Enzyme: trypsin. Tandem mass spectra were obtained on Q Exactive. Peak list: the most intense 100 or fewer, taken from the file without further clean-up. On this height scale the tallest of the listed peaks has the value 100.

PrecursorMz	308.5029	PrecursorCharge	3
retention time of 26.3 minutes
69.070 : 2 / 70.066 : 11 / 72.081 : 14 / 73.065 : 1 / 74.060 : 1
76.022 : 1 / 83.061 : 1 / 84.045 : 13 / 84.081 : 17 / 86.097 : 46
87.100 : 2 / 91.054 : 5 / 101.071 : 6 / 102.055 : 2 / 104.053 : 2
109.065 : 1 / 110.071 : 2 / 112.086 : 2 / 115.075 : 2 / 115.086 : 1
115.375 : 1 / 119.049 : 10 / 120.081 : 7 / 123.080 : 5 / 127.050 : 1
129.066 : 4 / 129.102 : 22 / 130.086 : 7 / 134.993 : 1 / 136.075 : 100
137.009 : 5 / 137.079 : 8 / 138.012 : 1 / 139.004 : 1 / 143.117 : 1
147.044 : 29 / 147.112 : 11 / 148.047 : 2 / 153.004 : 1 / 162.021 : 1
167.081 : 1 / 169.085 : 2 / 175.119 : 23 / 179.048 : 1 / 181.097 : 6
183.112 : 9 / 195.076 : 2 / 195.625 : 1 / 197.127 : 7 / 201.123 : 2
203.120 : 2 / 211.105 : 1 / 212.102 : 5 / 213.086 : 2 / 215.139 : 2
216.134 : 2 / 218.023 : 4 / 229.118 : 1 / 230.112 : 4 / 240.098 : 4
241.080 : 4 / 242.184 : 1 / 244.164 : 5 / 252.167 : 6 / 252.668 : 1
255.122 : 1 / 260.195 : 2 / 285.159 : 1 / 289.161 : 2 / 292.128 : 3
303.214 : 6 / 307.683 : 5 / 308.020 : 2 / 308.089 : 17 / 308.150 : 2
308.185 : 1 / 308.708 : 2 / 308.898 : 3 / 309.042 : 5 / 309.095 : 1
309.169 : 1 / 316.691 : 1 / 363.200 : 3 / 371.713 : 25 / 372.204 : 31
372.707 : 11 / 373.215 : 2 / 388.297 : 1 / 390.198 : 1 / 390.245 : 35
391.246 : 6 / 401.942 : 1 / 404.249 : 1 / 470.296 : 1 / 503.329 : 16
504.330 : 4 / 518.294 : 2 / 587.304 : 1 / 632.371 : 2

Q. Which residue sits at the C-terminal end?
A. That is arginine (R).

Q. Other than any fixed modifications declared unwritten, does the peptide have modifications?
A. The answer is no.

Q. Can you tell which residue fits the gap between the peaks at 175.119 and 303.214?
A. It works out to 128.095, which fits lysine (K) (residue mass 128.095).

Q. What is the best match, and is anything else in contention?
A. YQEISKR
Probability correct: 0.99

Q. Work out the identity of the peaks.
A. 175.119 -> y1, 303.214 -> y2, 390.245 -> y3, 195.625 -> y3(2+), 503.329 -> y4, 252.167 -> y4(2+), 632.371 -> y5, 316.691 -> y5(2+), 292.128 -> b2, 373.215 -> y3-NH3, 371.713 -> y6-H2O(2+), 372.204 -> y6-NH3(2+), 183.112 -> int(IS-H2O), 201.123 -> int(IS), 216.134 -> int(SK), 84.045 -> imm E-H2O, 84.081 -> imm K-NH3, 86.097 -> imm L/I, 101.071 -> imm Q, 102.055 -> imm E, 112.086 -> imm R-NH3, 136.075 -> imm Y, 87.100 -> imm L/I iso1, 137.079 -> imm Y iso1, 252.668 -> y4(2+) iso1, 372.707 -> y6-NH3(2+) iso1, 391.246 -> y3 iso1, 504.330 -> y4 iso1

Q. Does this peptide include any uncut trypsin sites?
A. 1 altogether: after K6.

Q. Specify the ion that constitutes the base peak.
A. m/z 136.075 represents imm Y, namely the immonium ion of tyrosine.

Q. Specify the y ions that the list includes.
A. y1, y2, y3, y4 and y5.